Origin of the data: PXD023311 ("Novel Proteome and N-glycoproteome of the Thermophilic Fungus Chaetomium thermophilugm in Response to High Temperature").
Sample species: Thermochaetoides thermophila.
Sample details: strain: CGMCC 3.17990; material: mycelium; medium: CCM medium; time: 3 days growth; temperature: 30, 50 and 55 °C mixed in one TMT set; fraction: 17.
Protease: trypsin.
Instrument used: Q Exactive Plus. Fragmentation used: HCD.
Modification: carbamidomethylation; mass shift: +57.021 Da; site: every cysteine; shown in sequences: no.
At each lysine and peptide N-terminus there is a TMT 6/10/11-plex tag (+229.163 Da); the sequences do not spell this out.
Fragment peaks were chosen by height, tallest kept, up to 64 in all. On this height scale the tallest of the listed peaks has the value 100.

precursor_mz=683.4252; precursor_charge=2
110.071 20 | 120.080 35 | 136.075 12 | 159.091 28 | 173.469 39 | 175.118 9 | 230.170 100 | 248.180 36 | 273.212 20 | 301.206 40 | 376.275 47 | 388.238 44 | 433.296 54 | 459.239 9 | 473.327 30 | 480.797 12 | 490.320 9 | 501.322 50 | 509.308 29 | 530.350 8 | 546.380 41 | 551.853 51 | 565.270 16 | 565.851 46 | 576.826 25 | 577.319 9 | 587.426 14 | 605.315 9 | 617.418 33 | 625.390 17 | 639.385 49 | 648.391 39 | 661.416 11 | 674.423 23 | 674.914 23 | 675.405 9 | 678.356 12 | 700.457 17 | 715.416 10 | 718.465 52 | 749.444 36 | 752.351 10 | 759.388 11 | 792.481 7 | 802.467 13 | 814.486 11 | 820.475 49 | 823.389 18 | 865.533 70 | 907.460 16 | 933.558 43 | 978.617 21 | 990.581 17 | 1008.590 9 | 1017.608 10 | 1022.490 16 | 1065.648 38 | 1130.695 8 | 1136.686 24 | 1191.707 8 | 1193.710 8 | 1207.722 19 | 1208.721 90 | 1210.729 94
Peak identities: 120.080 -> imm F, 230.170 -> whole tag, 273.212 -> a1+, 301.206 -> b1+, 376.275 -> y1+, 388.238 -> b2+, 433.296 -> y2+, 473.327 -> a3+, 501.322 -> b3+, 546.380 -> y3+, 617.418 -> y4+, 648.391 -> b4+, 674.423 -> precursor-H2O++, 674.914 -> precursor-NH3++, 700.457 -> y5-H2O+, 718.465 -> y5+, 749.444 -> b5+, 792.481 -> a6+, 802.467 -> b6-H2O+, 820.475 -> b6+, 865.533 -> y6+, 933.558 -> b7+, 978.617 -> y7+, 990.581 -> b8+, 1065.648 -> y8+
Call: ASIFTALGK, 0.99
Modifications: only the fixed ones
Calculated mass: 1364.8433 Da
Mass error: -5.5 ppm
Matched intensity: 53%
Bonds covered: 8 of 8
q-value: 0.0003
From protein: LAA1-like C-terminal TPR repeats domain-containing protein (CTHT_0027080, G0S6W2)
Protein's organism: Chaetomium thermophilum
Precursor neutral mass: 1364.836 Da